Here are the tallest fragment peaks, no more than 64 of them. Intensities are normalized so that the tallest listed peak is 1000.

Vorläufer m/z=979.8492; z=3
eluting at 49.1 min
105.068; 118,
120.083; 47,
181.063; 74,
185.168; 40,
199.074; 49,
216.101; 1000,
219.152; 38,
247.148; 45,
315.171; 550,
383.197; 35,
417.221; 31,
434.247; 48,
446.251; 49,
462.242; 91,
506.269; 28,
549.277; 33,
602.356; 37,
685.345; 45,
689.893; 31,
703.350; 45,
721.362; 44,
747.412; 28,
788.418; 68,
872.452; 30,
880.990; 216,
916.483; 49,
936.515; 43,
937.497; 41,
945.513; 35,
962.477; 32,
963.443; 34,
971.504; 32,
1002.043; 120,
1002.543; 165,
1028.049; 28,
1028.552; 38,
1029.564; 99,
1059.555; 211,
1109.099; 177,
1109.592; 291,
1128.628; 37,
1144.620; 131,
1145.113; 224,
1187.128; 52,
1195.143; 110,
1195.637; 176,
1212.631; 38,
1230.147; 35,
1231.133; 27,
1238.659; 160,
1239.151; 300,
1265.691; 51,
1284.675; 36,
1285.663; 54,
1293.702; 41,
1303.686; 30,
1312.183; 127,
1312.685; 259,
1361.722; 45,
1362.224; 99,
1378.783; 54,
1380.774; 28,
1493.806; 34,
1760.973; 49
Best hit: SQVFSTAVDNQPAVDIHVLQGERPMAK 0.99
Modifications: none; Formula: C127H205N37O41S; Calculated mass: 2936.4814 Da; Precursor error: +15.1 ppm; Explained intensity: 86%; Backbone bonds with an ion: 18 of 26; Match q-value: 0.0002; Protein: Chaperone protein DnaK (dnaK, A0A1D2KP24); Neutral mass: 2936.526 Da; Order not shown by the fragments: S1-Q2, N10-Q11, P12-V14, G21-E22, P24-K27
Peak labels:
446.251: y4
602.356: y5 +R
788.418: y7 +GE
916.483: y8 +Q
1029.564: y9 +L
1128.628: y10 +V
1265.691: y11 +H
1378.783: y12 +I
689.893: y12^2
1493.806: y13 +D
747.412: y13^2
1760.973: y16 +PAV
880.990: y16^2
1002.043: y18^2 +NQ
1059.555: y19^2 +D
1109.099: y20^2 +V
1144.620: y21^2 +A
1195.143: y22^2 +T
1238.659: y23^2 +S
1312.183: y24^2 +F
1361.722: y25^2 +V
216.101: b2 +SQ
315.171: b3 +V
462.242: b4 +F
549.277: b5 +S
721.362: b7 +TA
936.515: y17-NH3^2
1230.147: y23-NH3^2
1303.686: y24-NH3^2
199.074: b2-NH3
703.350: b7-H2O
434.247: a4
219.152: VF-CO internal
247.148: VF internal
383.197: PAVD internal
120.083: imm. F
1002.543: y18^2 isotope
1109.592: y20^2 isotope
1145.113: y21^2 isotope
1195.637: y22^2 isotope
1239.151: y23^2 isotope
1312.685: y24^2 isotope
1362.224: y25^2 isotope

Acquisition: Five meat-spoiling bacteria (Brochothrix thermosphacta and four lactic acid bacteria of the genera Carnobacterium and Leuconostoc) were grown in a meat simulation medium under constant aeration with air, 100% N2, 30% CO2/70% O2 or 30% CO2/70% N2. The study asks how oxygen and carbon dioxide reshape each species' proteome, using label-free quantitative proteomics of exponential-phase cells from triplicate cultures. Sample details: material: bacterial cells; medium: meat simulation medium; time: exponential growth phase. The protease used was trypsin. For these measurements the instrument was Q Exactive HF-X and fragmentation was done by HCD.